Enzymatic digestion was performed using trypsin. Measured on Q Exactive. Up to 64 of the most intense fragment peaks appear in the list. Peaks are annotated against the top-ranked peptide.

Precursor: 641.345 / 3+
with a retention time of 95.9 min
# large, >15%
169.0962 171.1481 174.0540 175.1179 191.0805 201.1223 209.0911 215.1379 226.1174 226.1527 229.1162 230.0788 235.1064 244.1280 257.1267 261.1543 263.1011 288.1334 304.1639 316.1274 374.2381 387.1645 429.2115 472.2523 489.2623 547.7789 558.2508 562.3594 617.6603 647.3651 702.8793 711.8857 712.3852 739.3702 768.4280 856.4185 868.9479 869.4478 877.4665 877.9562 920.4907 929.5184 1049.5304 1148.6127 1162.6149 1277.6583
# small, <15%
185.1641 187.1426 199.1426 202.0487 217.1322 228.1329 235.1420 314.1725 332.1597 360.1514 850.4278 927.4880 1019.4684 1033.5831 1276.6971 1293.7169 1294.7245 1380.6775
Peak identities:
169.0962	b2+
244.1280	y2-NH3+
261.1543	y2+
374.2381	y3+
387.1645	b3+
429.2115	internal PW[+31.9898]I
489.2623	y4+
558.2508	internal PW[+31.9898]IE
617.6603	y16+++
647.3651	y12++
702.8793	y13-H2O++
711.8857	y13++
712.3852	y13++ isotope
768.4280	y14++
868.9479	y15-NH3++
869.4478	y15-NH3++ isotope
877.4665	y15++
927.4880	y9+
1276.6971	y12-NH3+
1293.7169	y12+
1294.7245	y12+ isotope
Matches:
- APW[+31.9898]IEPLRGPNGLDLNK (prob. 0.90)
PTMs: dioxidation on W3; Calculated monoisotopic mass: 1921.0058 Da; Bond coverage: 9 of 16; Measured neutral mass: 1921.013 Da; Stretches of unproven order: P6-R8, G9-L13, N16-K17